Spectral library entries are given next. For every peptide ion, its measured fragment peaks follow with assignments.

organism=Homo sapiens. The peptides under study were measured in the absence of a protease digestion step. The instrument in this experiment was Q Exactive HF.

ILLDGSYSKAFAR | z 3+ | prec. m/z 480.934
peak_mz:110.072, ab:19
peak_mz:115.087, ab:21
peak_mz:120.081, ab:61, assignment:immonium F
peak_mz:129.103, ab:453
peak_mz:136.076, ab:32, assignment:immonium Y
peak_mz:143.118, ab:20
peak_mz:155.118, ab:22
peak_mz:159.077, ab:34
peak_mz:169.134, ab:19
peak_mz:173.129, ab:75
peak_mz:177.088, ab:56
peak_mz:178.153, ab:45
peak_mz:183.113, ab:20
peak_mz:199.181, ab:291, assignment:a2
peak_mz:200.140, ab:41, assignment:int(KA)
peak_mz:201.124, ab:134, assignment:int(LD-CO)
peak_mz:226.156, ab:61
peak_mz:227.176, ab:123, assignment:b2
peak_mz:229.119, ab:35, assignment:int(LD)
peak_mz:240.135, ab:18
peak_mz:257.198, ab:17
peak_mz:261.156, ab:19
peak_mz:268.141, ab:27
peak_mz:281.114, ab:128
peak_mz:339.179, ab:32
peak_mz:355.162, ab:41
peak_mz:356.205, ab:36
peak_mz:393.226, ab:27, assignment:y3
peak_mz:424.268, ab:60
peak_mz:452.263, ab:32
peak_mz:464.263, ab:90, assignment:y4
peak_mz:471.629, ab:17
peak_mz:485.284, ab:99
peak_mz:505.275, ab:31
peak_mz:518.771, ab:61
peak_mz:550.965, ab:17
peak_mz:553.310, ab:20
peak_mz:575.314, ab:32
peak_mz:592.358, ab:49, assignment:y5
peak_mz:610.332, ab:35
peak_mz:643.354, ab:38
peak_mz:679.391, ab:158, assignment:y6
peak_mz:682.381, ab:64
peak_mz:742.424, ab:24
peak_mz:771.450, ab:25
peak_mz:813.521, ab:22
peak_mz:842.454, ab:160, assignment:y7
peak_mz:909.479, ab:54
peak_mz:929.486, ab:70, assignment:y8
peak_mz:960.590, ab:23
peak_mz:960.680, ab:26
peak_mz:968.497, ab:27, assignment:y9-H2O
peak_mz:986.507, ab:492, assignment:y9
peak_mz:1037.538, ab:283
peak_mz:1083.514, ab:45
peak_mz:1101.534, ab:743, assignment:y10
peak_mz:1122.627, ab:66
peak_mz:1150.621, ab:186
peak_mz:1196.609, ab:99, assignment:y11-H2O
peak_mz:1214.618, ab:999, assignment:y11
peak_mz:1309.693, ab:21, assignment:y12-H2O
peak_mz:1327.704, ab:368, assignment:y12
peak_mz:1364.753, ab:33
peak_mz:2145.222, ab:24
Conf.: 99%

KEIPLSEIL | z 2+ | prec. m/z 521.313
peak_mz:102.055, ab:32, assignment:immonium E
peak_mz:110.072, ab:16
peak_mz:118.087, ab:17
peak_mz:120.081, ab:31
peak_mz:129.103, ab:147
peak_mz:132.102, ab:130, assignment:y1
peak_mz:136.076, ab:32
peak_mz:143.118, ab:42
peak_mz:173.129, ab:45, assignment:int(LS-CO)
peak_mz:178.151, ab:46
peak_mz:183.150, ab:14, assignment:int(IP-CO)
peak_mz:199.072, ab:22, assignment:int(SE-H2O)
peak_mz:199.181, ab:16
peak_mz:201.124, ab:36, assignment:int(LS)
peak_mz:205.119, ab:31
peak_mz:211.145, ab:14, assignment:int(IP)
peak_mz:217.083, ab:26, assignment:int(SE)
peak_mz:226.156, ab:20
peak_mz:229.119, ab:14
peak_mz:240.135, ab:17, assignment:b2-H2O
peak_mz:243.135, ab:18, assignment:int(EI)
peak_mz:245.187, ab:79, assignment:y2
peak_mz:299.062, ab:21
peak_mz:301.060, ab:16
peak_mz:330.167, ab:18, assignment:int(LSE)
peak_mz:353.219, ab:25, assignment:b3-H2O
peak_mz:371.230, ab:154, assignment:b3
peak_mz:409.210, ab:18
peak_mz:417.035, ab:12
peak_mz:427.220, ab:78, assignment:int(PLSE)
peak_mz:468.283, ab:19, assignment:b4
peak_mz:491.044, ab:17
peak_mz:510.291, ab:18
peak_mz:535.376, ab:22
peak_mz:537.965, ab:27
peak_mz:540.305, ab:82, assignment:int(PLSEI)
peak_mz:570.867, ab:30
peak_mz:581.367, ab:80, assignment:b5
peak_mz:587.307, ab:22
peak_mz:627.875, ab:22
peak_mz:628.442, ab:24
peak_mz:649.373, ab:20
peak_mz:650.389, ab:129, assignment:b6-H2O
peak_mz:651.728, ab:19
peak_mz:662.120, ab:18
peak_mz:668.400, ab:60, assignment:b6
peak_mz:670.758, ab:18
peak_mz:671.400, ab:94, assignment:y6
peak_mz:684.358, ab:29
peak_mz:685.462, ab:12
peak_mz:711.419, ab:21
peak_mz:726.452, ab:13
peak_mz:738.385, ab:40
peak_mz:753.466, ab:21
peak_mz:769.448, ab:60, assignment:a7
peak_mz:771.879, ab:12
peak_mz:779.432, ab:147, assignment:b7-H2O
peak_mz:797.443, ab:999, assignment:b7
peak_mz:820.228, ab:14
peak_mz:837.452, ab:17
peak_mz:841.480, ab:68
peak_mz:882.531, ab:52, assignment:a8
peak_mz:892.517, ab:38, assignment:b8-H2O
peak_mz:910.527, ab:364, assignment:b8
Conf.: 99%